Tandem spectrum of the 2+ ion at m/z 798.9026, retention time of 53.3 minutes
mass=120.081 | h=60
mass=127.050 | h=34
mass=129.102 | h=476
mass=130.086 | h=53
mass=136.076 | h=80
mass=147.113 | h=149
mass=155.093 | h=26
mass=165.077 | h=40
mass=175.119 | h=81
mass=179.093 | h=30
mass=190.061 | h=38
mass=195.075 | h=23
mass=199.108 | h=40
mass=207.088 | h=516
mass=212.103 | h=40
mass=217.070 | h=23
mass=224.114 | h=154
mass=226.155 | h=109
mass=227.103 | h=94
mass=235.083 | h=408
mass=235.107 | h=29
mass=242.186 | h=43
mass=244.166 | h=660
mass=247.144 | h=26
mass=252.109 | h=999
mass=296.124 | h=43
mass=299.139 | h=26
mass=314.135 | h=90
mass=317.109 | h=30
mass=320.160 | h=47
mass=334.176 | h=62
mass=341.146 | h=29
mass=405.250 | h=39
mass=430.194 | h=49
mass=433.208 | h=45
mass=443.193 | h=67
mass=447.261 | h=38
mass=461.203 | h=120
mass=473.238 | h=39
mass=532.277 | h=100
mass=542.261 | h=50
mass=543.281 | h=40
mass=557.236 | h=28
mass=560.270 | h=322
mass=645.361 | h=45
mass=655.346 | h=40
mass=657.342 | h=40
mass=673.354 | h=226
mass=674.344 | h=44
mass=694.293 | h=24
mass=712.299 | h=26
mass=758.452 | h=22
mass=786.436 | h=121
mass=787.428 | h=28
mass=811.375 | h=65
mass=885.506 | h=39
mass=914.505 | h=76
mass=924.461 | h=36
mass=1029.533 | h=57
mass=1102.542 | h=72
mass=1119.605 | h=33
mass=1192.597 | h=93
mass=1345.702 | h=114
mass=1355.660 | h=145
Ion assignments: y1 +K 147.113 | y2 +P 244.166 | y4 +ND 473.238 | y5 +S 560.270 | y6 +L 673.354 | y7 +I 786.436 | y8 +V 885.506 | y10 +SF 1119.605 | y12 +PE 1345.702 | b2 +HN 252.109 | b6 712.299 | b7 +V 811.375 | b8 +I 924.461 | y1-H2O 129.102 | y1-NH3 130.086 | y2-H2O 226.155 | y5-H2O 542.261 | y6-H2O 655.346 | b2-NH3 235.083 | b6-H2O 694.293 | a2 224.114 | int(PE-CO) 199.108 | int(NP) 212.103 | int(PE) 227.103 | int(SF) 235.107 | int(FV) 247.144 | int(PES-H2O) 296.124 | int(PES) 314.135 | int(SND) 317.109 | int(SFV) 334.176 | int(NPE) 341.146 | int(LSND) 430.194 | int(SFVI) 447.261 | int(PESF) 461.203 | Imm-F 120.081
Top hit: HNPESFVILSNDPK (confident)
Mods: none
Molecular formula: C71H109N19O23
Monoisotopic mass: 1595.7944 Da
Mass error: -2.3 ppm
Share of listed intensity explained: 71%
Organism: Treponema denticola
Neutral mass: 1595.791 Da
Stretches of unproven order: H1-N2, P3-E4, S5-F6, N11-D12
Probable second peptide in the scan: LKYYDNAQLLAER (2+, m/z 798.92): y1 175.119 | b2 242.186 | b3 405.250 | y8 914.505 | y9 1029.533 | y10 1192.597 | y11 1355.660

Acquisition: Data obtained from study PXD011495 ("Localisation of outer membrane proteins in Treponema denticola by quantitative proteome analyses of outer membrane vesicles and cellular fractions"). The sample was obtained from Treponema denticola ATCC 35405. Peptides were produced with trypsin as the protease. Acquisition was done on Q Exactive.